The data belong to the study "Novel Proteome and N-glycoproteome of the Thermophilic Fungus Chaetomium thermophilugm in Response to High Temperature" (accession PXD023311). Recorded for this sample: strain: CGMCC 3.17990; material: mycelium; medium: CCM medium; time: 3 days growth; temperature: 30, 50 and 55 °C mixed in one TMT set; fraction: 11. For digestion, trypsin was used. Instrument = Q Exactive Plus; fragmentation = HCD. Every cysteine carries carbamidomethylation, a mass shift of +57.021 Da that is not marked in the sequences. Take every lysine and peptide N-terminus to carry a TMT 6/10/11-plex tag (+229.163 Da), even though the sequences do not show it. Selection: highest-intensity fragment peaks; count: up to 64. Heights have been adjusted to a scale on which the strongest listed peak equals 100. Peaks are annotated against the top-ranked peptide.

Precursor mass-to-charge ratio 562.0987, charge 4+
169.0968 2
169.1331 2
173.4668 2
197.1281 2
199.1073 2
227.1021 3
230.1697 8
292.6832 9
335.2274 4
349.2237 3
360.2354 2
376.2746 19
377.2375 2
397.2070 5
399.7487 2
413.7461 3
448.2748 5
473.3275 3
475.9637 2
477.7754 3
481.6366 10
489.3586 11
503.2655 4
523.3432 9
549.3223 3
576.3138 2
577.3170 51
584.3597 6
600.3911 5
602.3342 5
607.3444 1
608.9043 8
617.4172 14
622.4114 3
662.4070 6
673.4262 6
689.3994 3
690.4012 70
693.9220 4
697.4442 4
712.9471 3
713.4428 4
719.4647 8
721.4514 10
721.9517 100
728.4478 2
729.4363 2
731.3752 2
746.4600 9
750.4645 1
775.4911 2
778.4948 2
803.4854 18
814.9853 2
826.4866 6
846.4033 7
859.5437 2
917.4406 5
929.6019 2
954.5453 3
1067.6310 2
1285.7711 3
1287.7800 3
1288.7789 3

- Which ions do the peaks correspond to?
  y1 +K: 376.27
y2 +I: 489.36
y3 +Q: 617.42
y4 +E: 746.46
y5 +I: 859.54
y6²⁺ +K: 608.90
y7²⁺ +E: 673.43
y8²⁺ +P: 721.95
y8³⁺: 481.64
y9²⁺ +L: 778.49
b1 +F: 377.24
b2 +A: 448.27
b3 +E: 577.32
b4 +L: 690.40
b5 +L: 803.49
b8²⁺ +PEK: 693.92
b9²⁺ +I: 750.46
b10²⁺ +E: 814.99
y3-NH3: 600.39
y4-H2O: 728.45
y4-NH3: 729.44
y8-H2O²⁺: 712.95
y8-NH3²⁺: 713.44
a3: 549.32
a4: 662.41
a5: 775.49
int(PE-CO): 199.11
int(PE): 227.10
int(PEK): 584.36
int(LPEK): 697.44
int(PEKIE): 826.49
int(PEKIEQ): 954.55
tag ion: 230.17

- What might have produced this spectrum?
  FAELLPEKIEQIK (very strong, 99%)

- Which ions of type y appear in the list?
  y1, y2, y3, y4, y5, y6, y7, y8 and y9.

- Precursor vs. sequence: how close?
  Calculated m/z: 562.0998; error: -2.0 ppm.